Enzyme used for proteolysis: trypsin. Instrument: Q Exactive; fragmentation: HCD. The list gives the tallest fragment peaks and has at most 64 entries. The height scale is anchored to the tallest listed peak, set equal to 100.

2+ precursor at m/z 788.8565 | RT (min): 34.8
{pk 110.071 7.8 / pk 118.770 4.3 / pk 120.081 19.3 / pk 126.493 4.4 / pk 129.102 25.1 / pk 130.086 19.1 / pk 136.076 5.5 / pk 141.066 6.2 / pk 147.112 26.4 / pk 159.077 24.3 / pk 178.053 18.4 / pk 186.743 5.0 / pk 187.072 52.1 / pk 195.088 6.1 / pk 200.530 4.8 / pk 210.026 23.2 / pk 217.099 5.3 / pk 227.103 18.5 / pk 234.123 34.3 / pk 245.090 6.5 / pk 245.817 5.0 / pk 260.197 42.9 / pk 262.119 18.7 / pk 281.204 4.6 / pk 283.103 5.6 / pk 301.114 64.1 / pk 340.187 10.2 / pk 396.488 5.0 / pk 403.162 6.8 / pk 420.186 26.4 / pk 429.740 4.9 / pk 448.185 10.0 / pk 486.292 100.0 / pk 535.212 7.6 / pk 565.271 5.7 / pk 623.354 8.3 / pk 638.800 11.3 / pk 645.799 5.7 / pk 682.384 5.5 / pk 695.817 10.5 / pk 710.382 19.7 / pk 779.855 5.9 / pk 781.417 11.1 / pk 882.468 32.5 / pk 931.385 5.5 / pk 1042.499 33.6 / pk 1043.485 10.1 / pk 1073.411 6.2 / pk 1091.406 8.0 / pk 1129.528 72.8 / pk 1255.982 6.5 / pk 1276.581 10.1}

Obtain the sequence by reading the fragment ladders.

The precursor's neutral mass is 1575.698 Da, given m/z 788.8565 and charge 2+.

y series | from C-terminus | start H2O + H+ (19.018):
y1 147.112: +128.094 = K
y2 260.197: +113.085 = L/I
y4 486.292: +226.095 = perhaps E + P (order unknown)
y5 623.354: +137.062 = H
y6 710.382: +87.028 = S
y7 781.417: +71.035 = A
y8 882.468: +101.051 = T
y9 1042.499: +160.031 = C(+57.02)
y10 1129.528: +87.029 = S
y11 1276.581: +147.053 = F
Remainder from the last y ion to MH+: 300.12 = perhaps H + Y, or N + W (order unknown)

b fragments, read from the N-terminus, starting with one proton (1.007):
b ion 187.072: +186.065 = perhaps W, or A + D, or E + G (order unknown)
b ion 301.114: +114.042 = N
b ion 448.185: +147.071 = F
b ion 535.212: +87.027 = S
b ion 1091.406: +556.194 = an unresolved gap

These steps get as far as [186.065 Da]NFSC(cam)TASH[226.095 Da]LK, leaving the gaps open. L stands for leucine or isoleucine, which have the same mass.

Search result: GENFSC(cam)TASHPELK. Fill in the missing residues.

186.065 = GE (calculated 186.064)
226.095 = PE (calculated 226.095)
The peptide's calculated mass is 1575.699 Da.

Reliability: confident
Fragment annotation: 110.071 (H immonium) | 120.081 (F immonium) | 129.102 (y1-H2O) | 130.086 (y1-NH3) | 147.112 (y1) | 159.077 (a2) | 187.072 (b2) | 227.103 (internal-PE) | 234.123 (internal-NF-CO) | 260.197 (y2) | 262.119 (internal-NF) | 283.103 (b3-H2O) | 301.114 (b3) | 340.187 (internal-PEL) | 420.186 (a4) | 448.185 (b4) | 486.292 (y4) | 535.212 (b5) | 565.271 (y10++) | 623.354 (y5) | 638.800 (y11++) | 695.817 (y12++) | 710.382 (y6) | 779.855 (parent-H2O++) | 781.417 (y7) | 882.468 (y8) | 1042.499 (y9) | 1073.411 (b10-H2O) | 1091.406 (b10) | 1129.528 (y10) | 1276.581 (y11)